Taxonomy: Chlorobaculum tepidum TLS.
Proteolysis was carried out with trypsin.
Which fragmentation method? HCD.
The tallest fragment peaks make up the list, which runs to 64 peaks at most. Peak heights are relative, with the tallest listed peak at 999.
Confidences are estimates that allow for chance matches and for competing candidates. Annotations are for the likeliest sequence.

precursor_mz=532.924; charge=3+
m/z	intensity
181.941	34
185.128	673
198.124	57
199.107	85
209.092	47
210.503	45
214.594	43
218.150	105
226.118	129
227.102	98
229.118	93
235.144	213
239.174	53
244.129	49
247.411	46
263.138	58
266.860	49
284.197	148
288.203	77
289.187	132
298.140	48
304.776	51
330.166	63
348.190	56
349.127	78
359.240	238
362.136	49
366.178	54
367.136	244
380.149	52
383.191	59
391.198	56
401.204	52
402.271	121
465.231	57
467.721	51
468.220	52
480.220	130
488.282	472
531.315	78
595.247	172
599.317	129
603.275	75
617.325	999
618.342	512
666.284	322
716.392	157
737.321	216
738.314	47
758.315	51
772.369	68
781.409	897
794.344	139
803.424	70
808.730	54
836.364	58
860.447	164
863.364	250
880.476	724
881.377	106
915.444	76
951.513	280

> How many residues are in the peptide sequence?
15 residues long.

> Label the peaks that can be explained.
int. GSV-H2O: 226.118
int. ID: 229.118
int. GSV: 244.129
y_2: 288.203
b_3-H2O: 349.127
y_3: 359.240
int. HID: 366.178
b_3: 367.136
b_4: 480.220
y_4: 488.282
b_5: 595.247
y_5-H2O: 599.317
y_5: 617.325
b_6: 666.284
y_6: 716.392
b_7: 737.321
b_8: 794.344
y_7: 803.424
y_8: 860.447
b_9-H2O: 863.364
b_9: 881.377

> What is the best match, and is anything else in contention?
DNHIDAAGSVEEAIR
Match confidence: 0.99
Looks chimeric with: LAVYSEIAAK, 2+, precursor 532.80. Ions: b_2 185.128, y_2 218.150, b_3 284.197, y_3 289.187, y_4 402.271, y_5 531.315, y_6 618.342, y_7 781.409, y_8 880.476, y_9 951.513